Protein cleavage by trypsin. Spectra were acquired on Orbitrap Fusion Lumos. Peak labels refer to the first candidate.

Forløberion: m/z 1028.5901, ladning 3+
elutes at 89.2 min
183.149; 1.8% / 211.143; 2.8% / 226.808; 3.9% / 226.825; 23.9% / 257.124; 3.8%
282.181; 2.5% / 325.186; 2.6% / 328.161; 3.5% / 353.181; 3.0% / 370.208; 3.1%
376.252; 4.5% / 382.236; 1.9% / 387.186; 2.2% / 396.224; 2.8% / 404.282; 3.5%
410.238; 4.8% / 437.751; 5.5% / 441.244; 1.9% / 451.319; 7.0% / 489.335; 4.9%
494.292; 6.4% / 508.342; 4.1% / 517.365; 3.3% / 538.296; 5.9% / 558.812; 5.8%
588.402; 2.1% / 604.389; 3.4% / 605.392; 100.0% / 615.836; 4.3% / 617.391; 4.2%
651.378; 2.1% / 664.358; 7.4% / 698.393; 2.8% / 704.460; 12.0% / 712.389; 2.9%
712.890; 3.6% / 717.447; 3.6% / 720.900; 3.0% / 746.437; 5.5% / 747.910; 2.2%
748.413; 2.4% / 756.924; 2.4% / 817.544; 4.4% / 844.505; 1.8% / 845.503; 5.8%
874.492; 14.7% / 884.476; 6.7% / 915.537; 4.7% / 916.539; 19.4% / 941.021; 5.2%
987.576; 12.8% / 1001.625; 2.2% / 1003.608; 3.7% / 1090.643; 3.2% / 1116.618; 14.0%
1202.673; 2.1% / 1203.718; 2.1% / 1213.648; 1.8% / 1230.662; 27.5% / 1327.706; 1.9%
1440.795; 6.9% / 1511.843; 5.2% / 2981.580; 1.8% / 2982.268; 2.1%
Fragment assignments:
  451.319 y(1)
  508.342 y(2)
  605.392 y(3)
  704.460 y(4)
  817.544 y(5)
  1003.608 y(7)
  1090.643 y(8)
  1203.718 y(9)
  376.252 b(1)
  489.335 b(2)
  617.391 b(3)
  746.437 b(4)
  874.492 b(5)
  987.576 b(6)
  1116.618 b(7)
  1230.662 b(8)
  1327.706 b(9)
  1440.795 b(10)
  1511.843 b(11)
  1202.673 a(8)
  183.149 internal PL-CO
  211.143 internal PL
  257.124 internal QQ
  282.181 internal PLA
  325.186 internal NPL
  328.161 internal AQQ
  370.208 internal QQI
  387.186 internal LSGE
  396.224 internal NPLA
  410.238 internal PLAQ
  441.244 internal LAQQ
  538.296 internal PLAQQ
  651.378 internal PLAQQI
Peptide candidates:
  [TMTpro]-AIQQ[Deamidated]QIENPLAQQILSGELVPGK[TMTpro] - very likely
Elemental formula: C125[13C]14H233N31[15N]4O42; Calculated mass: 3082.7523 Da; Precursor error: -1.3 ppm; Bond coverage: 19 of 22; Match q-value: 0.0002; Neutral mass: 3082.748 Da; Order not fixed by the main ion series: Q12-I14, G17-E18